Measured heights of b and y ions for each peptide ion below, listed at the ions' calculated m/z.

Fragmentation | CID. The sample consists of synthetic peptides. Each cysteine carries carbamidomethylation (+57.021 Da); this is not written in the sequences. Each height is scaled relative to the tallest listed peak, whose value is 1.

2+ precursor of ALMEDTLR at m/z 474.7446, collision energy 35
175.119;0.02 (y1)
185.128;0.21 (b2)
288.203;0.02 (y2)
316.169;0.06 (b3)
382.684;0.68 (y6^2+)
389.251;0.04 (y3)
439.226;0.06 (y7^2+)
445.212;0.06 (b4)
504.278;0.16 (y4)
560.238;0.03 (b5)
633.320;0.40 (y5)
661.286;0.01 (b6)
764.361;1.00 (y6)
774.370;0.02 (b7)

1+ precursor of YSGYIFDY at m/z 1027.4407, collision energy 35
297.108;0.01 (y2)
308.124;0.06 (b3)
444.177;0.05 (y3)
471.187;0.18 (b4)
557.261;0.10 (y4)
584.271;0.54 (b5)
720.324;0.04 (y5)
731.340;0.46 (b6)
777.345;0.06 (y6)
846.367;1.00 (b7)
864.377;0.07 (y7)

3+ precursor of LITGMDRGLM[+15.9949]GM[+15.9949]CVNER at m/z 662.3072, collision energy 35
227.175;0.07 (b2)
328.223;0.02 (b3)
418.204;0.03 (y3)
441.184;0.02 (y7^2+)
479.263;0.01 (b9^2+)
514.702;0.05 (y8^2+)
516.285;0.04 (b5)
517.273;0.04 (y4)
552.781;0.04 (b10^2+)
571.244;0.02 (y9^2+)
581.291;0.04 (b11^2+)
599.754;0.05 (y10^2+)
631.312;0.02 (b6)
654.809;0.18 (b12^2+)
677.304;0.10 (y5)
735.318;0.05 (y12^2+)
784.359;0.02 (b14^2+)
800.839;0.04 (y13^2+)
824.339;0.01 (y6)
829.349;0.14 (y14^2+)
879.873;1.00 (y15^2+)
881.360;0.82 (y7)
936.415;0.02 (y16^2+)
1028.396;0.01 (y8)
1104.554;0.01 (b10)

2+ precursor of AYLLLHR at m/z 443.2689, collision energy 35
175.119;0.12 (y1)
235.108;0.56 (b2)
269.677;0.01 (y4^2+)
312.178;0.37 (y2)
326.219;0.75 (y5^2+)
348.192;0.51 (b3)
407.750;0.28 (y6^2+)
425.262;0.91 (y3)
461.276;0.14 (b4)
538.346;1.00 (y4)
574.360;0.08 (b5)
651.430;0.99 (y5)
711.419;0.17 (b6)
814.493;0.01 (y6)

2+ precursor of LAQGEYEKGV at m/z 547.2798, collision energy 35
175.108;0.06 (y2)
185.128;0.09 (b2)
298.158;0.03 (y5^2+)
303.203;0.19 (y3)
313.187;0.15 (b3)
362.679;0.03 (y6^2+)
370.208;0.05 (b4)
391.190;0.02 (y7^2+)
432.245;0.22 (y4)
455.219;1.00 (y8^2+)
460.230;0.06 (b8^2+)
488.740;0.27 (b9^2+)
490.738;0.18 (y9^2+)
499.251;0.20 (b5)
595.309;0.29 (y5)
662.314;0.17 (b6)
724.351;0.21 (y6)
781.373;0.84 (y7)
791.357;0.15 (b7)
909.431;0.28 (y8)
919.452;0.18 (b8)
976.473;0.11 (b9)
980.468;0.08 (y9)

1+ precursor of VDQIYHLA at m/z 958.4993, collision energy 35
340.198;0.05 (y3)
503.261;0.05 (y4)
616.345;0.01 (y5)
619.309;0.03 (b5)
744.404;0.08 (y6)
756.367;0.35 (b6)
859.431;0.01 (y7)
869.452;1.00 (b7)

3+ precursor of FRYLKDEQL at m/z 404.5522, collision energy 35
132.102;0.04 (y1)
290.666;0.02 (b4^2+)
354.713;0.01 (b5^2+)
389.203;0.02 (y3)
412.227;0.02 (b6^2+)
467.240;0.01 (b3)
476.748;0.04 (b7^2+)
532.790;0.20 (y8^2+)
540.777;1.00 (b8^2+)
580.324;0.02 (b4)

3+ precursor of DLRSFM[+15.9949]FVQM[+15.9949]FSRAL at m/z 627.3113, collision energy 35
203.139;0.04 (y2)
229.118;0.05 (b2)
310.164;0.01 (b5^2+)
359.240;0.10 (y3)
370.692;0.04 (y6^2+)
383.681;0.04 (b6^2+)
385.219;0.03 (b3)
434.721;0.16 (y7^2+)
446.272;0.20 (y4)
457.215;0.13 (b7^2+)
472.251;0.01 (b4)
484.255;0.07 (y8^2+)
506.750;0.34 (b8^2+)
557.789;0.03 (y9^2+)
570.779;0.36 (b9^2+)
593.341;0.19 (y5)
619.320;0.04 (b5)
644.297;0.21 (b10^2+)
704.841;0.01 (y11^2+)
717.831;0.20 (b11^2+)
740.376;0.20 (y6)
748.357;0.03 (y12^2+)
761.347;0.15 (b12^2+)
766.355;0.04 (b6)
826.408;0.04 (y13^2+)
839.397;0.67 (b13^2+)
868.435;0.36 (y7)
874.916;1.00 (b14^2+)
913.424;0.12 (b7)
967.503;0.02 (y8)
1012.492;0.10 (b8)
1140.551;0.02 (b9)

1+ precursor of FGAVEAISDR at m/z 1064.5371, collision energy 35
375.203;0.02 (b4)
377.178;0.05 (y3)
490.262;0.04 (y4)
504.245;0.07 (b5)
561.299;1.00 (y5)
575.282;0.22 (b6)
688.366;0.25 (b7)
690.342;0.06 (y6)
775.398;0.05 (b8)
789.410;0.06 (y7)
860.447;0.18 (y8)
890.425;0.11 (b9)
917.469;0.05 (y9)

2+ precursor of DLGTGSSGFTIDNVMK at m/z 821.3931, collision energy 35
278.153;0.07 (y2)
286.140;0.01 (b3)
377.222;0.03 (y3)
387.187;0.10 (b4)
444.209;0.06 (b5)
491.265;0.17 (y4)
531.241;0.06 (b6)
556.276;0.02 (y10^2+)
599.792;0.02 (y11^2+)
606.292;0.62 (y5)
618.273;0.07 (b7)
628.303;0.05 (y12^2+)
675.294;0.05 (b8)
678.827;0.31 (y13^2+)
707.338;1.00 (y14^2+)
719.376;0.21 (y6)
763.880;0.08 (y15^2+)
923.411;0.08 (b10)
967.492;0.23 (y8)
1024.513;0.73 (y9)
1036.495;0.15 (b11)
1111.545;0.45 (y10)
1151.521;0.10 (b12)
1198.577;0.24 (y11)
1255.599;0.46 (y12)
1265.564;0.03 (b13)
1356.646;0.04 (y13)
1364.633;0.13 (b14)
1413.668;0.08 (y14)
1495.673;0.09 (b15)

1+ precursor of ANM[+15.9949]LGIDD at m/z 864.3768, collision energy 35
333.123;0.10 (b3)
446.207;0.20 (b4)
503.228;0.21 (b5)
532.261;0.24 (y5)
616.312;0.93 (b6)
679.297;0.36 (y6)
731.339;1.00 (b7)
793.340;0.05 (y7)

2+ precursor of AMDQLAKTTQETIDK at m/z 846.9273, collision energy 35
262.140;0.11 (y2)
318.112;0.06 (b3)
375.224;0.10 (y3)
417.714;0.02 (y7^2+)
430.221;0.02 (b8^2+)
446.170;0.08 (b4)
476.271;0.24 (y4)
544.774;0.03 (b10^2+)
559.254;0.18 (b5)
605.314;0.14 (y5)
609.295;0.02 (b11^2+)
624.346;0.03 (y11^2+)
630.292;0.24 (b6)
659.819;0.05 (b12^2+)
688.375;0.56 (y12^2+)
716.361;0.08 (b13^2+)
733.373;0.10 (y6)
745.888;0.41 (y13^2+)
758.387;0.11 (b7)
773.875;0.06 (b14^2+)
811.409;0.09 (y14^2+)
834.420;0.35 (y7)
859.434;0.15 (b8)
935.468;0.94 (y8)
960.482;0.10 (b9)
1063.563;0.82 (y9)
1088.541;0.14 (b10)
1134.600;1.00 (y10)
1217.583;0.26 (b11)
1247.684;0.32 (y11)
1318.631;0.09 (b12)
1375.743;0.02 (y12)
1431.715;0.22 (b13)
1490.770;0.04 (y13)
1546.742;0.39 (b14)

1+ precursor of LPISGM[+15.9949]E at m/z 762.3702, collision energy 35
295.096;0.22 (y2)
324.228;0.30 (b3)
352.117;0.15 (y3)
411.260;0.22 (b4)
439.149;0.40 (y4)
468.282;0.17 (b5)
552.233;0.24 (y5)
615.317;0.70 (b6)
649.286;1.00 (y6)

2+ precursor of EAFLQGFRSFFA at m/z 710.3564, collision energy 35
237.123;0.19 (y2)
348.155;0.12 (b3)
416.211;0.03 (y7^2+)
461.239;0.12 (b4)
471.224;0.15 (y4)
475.248;0.03 (b8^2+)
480.240;0.05 (y8^2+)
518.764;0.05 (b9^2+)
536.782;0.08 (y9^2+)
589.298;0.27 (b5)
592.298;0.52 (b10^2+)
610.317;0.34 (y10^2+)
627.325;0.45 (y5)
645.835;0.12 (y11^2+)
646.320;0.19 (b6)
665.833;1.00 (b11^2+)
774.393;0.11 (y6)
793.388;0.12 (b7)
831.415;0.64 (y7)
949.489;0.29 (b8)
959.473;0.36 (y8)
1036.521;0.08 (b9)
1072.557;0.11 (y9)
1183.589;0.66 (b10)
1219.626;0.03 (y10)